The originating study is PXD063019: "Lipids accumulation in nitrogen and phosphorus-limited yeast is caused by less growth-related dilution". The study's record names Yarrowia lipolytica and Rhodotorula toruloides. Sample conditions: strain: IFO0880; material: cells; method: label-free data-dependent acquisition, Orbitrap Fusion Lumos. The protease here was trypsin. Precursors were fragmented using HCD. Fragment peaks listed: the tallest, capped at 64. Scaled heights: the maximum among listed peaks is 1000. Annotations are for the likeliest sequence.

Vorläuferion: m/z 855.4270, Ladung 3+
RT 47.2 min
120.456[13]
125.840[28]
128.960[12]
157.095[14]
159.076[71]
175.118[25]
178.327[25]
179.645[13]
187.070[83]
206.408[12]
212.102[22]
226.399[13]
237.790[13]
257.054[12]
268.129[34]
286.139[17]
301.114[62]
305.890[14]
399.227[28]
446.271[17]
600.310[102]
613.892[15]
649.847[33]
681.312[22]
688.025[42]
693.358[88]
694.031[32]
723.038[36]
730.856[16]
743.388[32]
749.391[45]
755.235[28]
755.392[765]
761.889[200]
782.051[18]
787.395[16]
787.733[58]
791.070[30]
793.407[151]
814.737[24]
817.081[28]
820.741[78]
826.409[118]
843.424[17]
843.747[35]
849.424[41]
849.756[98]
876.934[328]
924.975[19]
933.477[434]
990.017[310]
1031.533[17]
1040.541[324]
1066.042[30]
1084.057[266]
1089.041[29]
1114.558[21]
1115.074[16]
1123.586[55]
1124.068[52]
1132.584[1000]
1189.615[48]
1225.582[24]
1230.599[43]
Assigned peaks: y1 (175.118), y4 (446.271), y10++ (600.310), y11++ (649.847), y12++ (693.358), y13++ (761.889), y14++ (826.409), y15++ (876.934), y16++ (933.477), y17++ (990.017), y18++ (1040.541), y19++ (1084.057), y20++ (1132.584), y20+++ (755.392), y21++ (1189.615), y21+++ (793.407), y22+++ (817.081), b2 (187.070), b3 (301.114), y18-H2O++ (1031.533), y20-H2O++ (1123.586), y20-NH3++ (1124.068), a2 (159.076), parent-H2O+++ (849.424), parent-NH3+++ (849.756), internal NP (212.102), internal PST-H2O (268.129), internal PST (286.139)
Candidate: DANPSTLLTEHSVPQRENEAVTR
How sure: 99%
Molecular formula: C106H174N34O40
Theoretical neutral mass: 2563.2627 Da
Error: -1.4 ppm
Intensity explained: 84%
Backbone bonds with an ion: 15 of 22
Measured neutral mass: 2563.259 Da
Termini: one end was not made by the enzyme